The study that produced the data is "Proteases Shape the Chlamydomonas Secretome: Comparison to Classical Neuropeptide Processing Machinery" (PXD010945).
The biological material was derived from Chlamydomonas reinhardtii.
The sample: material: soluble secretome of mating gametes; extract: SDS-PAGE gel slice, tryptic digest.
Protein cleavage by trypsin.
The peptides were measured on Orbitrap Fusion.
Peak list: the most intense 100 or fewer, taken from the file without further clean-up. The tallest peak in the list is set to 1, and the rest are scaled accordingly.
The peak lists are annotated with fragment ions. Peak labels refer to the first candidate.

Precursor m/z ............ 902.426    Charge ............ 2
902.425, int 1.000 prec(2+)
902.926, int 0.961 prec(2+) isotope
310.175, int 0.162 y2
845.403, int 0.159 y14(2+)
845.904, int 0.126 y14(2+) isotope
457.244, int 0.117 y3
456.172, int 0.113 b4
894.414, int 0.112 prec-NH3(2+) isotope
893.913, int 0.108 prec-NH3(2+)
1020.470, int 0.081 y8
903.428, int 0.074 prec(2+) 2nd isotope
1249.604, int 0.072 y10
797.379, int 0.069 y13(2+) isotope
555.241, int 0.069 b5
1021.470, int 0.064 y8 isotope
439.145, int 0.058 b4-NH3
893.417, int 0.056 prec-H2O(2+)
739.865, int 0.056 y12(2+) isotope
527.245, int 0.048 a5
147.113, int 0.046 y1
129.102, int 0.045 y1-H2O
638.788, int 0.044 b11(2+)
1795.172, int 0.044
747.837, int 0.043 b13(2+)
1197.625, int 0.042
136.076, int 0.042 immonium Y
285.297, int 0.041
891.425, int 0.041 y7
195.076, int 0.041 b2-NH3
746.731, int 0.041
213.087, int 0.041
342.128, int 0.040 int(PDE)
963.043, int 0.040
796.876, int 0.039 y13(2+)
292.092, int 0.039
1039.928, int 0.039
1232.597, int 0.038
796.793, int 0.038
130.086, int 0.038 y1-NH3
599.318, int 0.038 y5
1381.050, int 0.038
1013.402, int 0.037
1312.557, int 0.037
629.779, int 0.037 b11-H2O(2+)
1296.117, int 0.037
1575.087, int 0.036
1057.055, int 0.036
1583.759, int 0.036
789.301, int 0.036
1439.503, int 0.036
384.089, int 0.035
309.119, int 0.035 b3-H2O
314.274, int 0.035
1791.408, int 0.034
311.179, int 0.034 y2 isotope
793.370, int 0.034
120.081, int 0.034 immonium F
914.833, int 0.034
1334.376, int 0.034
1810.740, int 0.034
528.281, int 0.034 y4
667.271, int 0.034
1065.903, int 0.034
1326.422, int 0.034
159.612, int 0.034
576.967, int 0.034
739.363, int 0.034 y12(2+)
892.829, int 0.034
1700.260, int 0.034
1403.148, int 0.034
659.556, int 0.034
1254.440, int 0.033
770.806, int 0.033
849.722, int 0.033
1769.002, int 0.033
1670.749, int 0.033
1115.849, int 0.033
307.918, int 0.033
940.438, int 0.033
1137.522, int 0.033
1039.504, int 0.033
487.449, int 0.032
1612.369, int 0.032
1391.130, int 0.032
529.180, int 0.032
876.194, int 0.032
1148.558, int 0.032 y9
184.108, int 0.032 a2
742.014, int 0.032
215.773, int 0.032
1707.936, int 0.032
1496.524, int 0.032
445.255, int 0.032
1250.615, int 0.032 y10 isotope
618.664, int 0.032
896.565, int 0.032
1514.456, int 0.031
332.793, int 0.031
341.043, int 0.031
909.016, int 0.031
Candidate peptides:
  NPDEVTKEEYAAFYK	0.99
Chemical formula: C82H118N18O28
Intensity explained: 67%
Backbone bonds with an ion: 13 of 14
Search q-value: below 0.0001
Source protein: Histidine kinase/HSP90-like ATPase domain-containing protein (CHLRE_09g386750v5, A8J1U1)
Protein positions: 273-287
Taxon: Chlamydomonas reinhardtii
Neutral mass: 1802.837 Da
Order not fixed by the main ion series: E9-Y10